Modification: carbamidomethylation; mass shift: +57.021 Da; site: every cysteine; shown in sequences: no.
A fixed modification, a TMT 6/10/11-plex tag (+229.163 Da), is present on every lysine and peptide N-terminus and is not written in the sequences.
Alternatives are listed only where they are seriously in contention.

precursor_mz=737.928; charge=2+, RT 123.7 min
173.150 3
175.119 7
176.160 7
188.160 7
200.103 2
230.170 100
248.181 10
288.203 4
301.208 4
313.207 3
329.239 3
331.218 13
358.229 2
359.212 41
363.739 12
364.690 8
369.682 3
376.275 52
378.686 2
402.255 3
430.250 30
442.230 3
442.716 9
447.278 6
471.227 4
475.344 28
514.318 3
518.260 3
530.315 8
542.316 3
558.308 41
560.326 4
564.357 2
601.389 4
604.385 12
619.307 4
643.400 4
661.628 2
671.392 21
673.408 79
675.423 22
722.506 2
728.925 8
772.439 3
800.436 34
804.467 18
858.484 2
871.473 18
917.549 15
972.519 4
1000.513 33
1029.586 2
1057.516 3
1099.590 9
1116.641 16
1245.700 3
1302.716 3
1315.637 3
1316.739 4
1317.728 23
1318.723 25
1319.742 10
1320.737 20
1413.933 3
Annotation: int AQ 200.103, cleaved tag 230.170, a1 331.218, b1 359.212, y1 376.275, a2 402.255, b2 430.250, int AQLE 442.230, y2 475.344, a3 530.315, b3 558.308, y3 604.385, a4 643.400, b4 671.392, y4 675.423, p-H2O^2 728.925, a5 772.439, b5 800.436, y5 804.467, b6 871.473, y6 917.549, a7 972.519, b7 1000.513, b8 1099.590, y8 1116.641
Hits: {"EAQLEAEVK": "99%"}
Calculated monoisotopic mass: 1473.8445 Da | Cleavages seen: 8 of 8 | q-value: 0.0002 | Protein match: Golgi-associated PDZ and coiled-coil motif-containing protein (GOPC, Q9HD26) | Residues: 172-180 | Species: Homo sapiens | Residues whose order the peaks leave open: none

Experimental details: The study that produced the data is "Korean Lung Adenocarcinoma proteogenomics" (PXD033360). The biological material was derived from Homo sapiens. Conditions of this sample: material: lung tissue; clinical group: never-smoker lung adenocarcinoma without EGFR or ALK alteration; extract: tryptic peptides, high-pH reversed-phase fraction, global proteome; fraction: 16. The proteins had been digested by trypsin. The instrument was Q Exactive, and the fragmentation method was HCD.